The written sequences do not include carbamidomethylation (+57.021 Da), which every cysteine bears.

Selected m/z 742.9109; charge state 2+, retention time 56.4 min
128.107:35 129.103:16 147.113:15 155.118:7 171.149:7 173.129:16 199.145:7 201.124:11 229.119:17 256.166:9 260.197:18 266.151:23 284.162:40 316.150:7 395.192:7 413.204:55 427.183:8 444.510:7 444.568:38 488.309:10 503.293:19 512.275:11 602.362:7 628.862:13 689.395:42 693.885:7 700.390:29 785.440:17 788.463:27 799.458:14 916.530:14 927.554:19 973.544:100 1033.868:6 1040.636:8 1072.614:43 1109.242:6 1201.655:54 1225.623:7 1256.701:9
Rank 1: [+42.0106]-LQEVGQVSVSLQR - 0.99
Monoisotopic mass: 1483.7995 Da | Matched intensity: 66% | From protein: Integrin alpha-V (ITGAV, P06756) | Taxon: Homo sapiens
Peaks accounted for: a1 = 128.107; internal SL-CO = 173.129; internal SL = 201.124; internal EV = 229.119; a2 = 256.166; b2-H2O = 266.151; b2 = 284.162; b3-H2O = 395.192; b3 = 413.204; y4 = 503.293; b4 = 512.275; y5 = 602.362; y6 = 689.395; y7 = 788.463; y8 = 916.530; y9 = 973.544; y10 = 1072.614; y11 = 1201.655

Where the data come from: organism=Homo sapiens. Proteolysis: trypsin. Which fragmentation method? HCD.